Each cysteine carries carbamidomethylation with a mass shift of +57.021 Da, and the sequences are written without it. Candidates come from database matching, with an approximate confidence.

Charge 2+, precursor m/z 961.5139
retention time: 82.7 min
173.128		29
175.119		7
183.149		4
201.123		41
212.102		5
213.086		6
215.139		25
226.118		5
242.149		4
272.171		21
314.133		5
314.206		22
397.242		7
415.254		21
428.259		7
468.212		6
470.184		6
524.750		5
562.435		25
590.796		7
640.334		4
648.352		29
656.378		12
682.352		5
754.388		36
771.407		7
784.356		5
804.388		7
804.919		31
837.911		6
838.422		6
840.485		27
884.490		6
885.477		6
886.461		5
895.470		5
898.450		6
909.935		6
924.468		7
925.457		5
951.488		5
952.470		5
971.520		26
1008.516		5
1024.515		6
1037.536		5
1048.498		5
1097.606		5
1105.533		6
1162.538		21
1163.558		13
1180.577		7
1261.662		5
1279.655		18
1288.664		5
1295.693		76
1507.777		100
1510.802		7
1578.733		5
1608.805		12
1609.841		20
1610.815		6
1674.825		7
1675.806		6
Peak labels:
ion	m/z
y1	175.119
y2	272.171
y4	428.259
y6	656.378
y7	771.407
y8	884.490
y9	971.520
y12	1295.693
y12^2	648.352
y14	1507.777
y14^2	754.388
y15	1608.805
y15^2	804.919
b2	201.123
b3	314.206
b4	415.254
b8	838.422
b4-H2O	397.242
a2	173.128
PN internal	212.102
PD internal	213.086
IT internal	215.139
TPD internal	314.133
ID: TVITPDPNLSIDQ[+0.9840]VGVPR 0.99
Modifications: deamidation on Q13
Calculated monoisotopic mass: 1921.0157 Da
Share of listed intensity explained: 63%
Bonds covered: 12 of 17
Protein's organism: Homo sapiens
Precursor neutral mass: 1921.013 Da

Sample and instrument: The sample under study is from Homo sapiens. Conditions of this sample: strain: NB4; material: cells; medium: RPMI-1640; method: label-free nanoLC-MS/MS, Q Exactive, Top10 HCD. Enzymatic digestion was performed using trypsin. Fragmentation | HCD.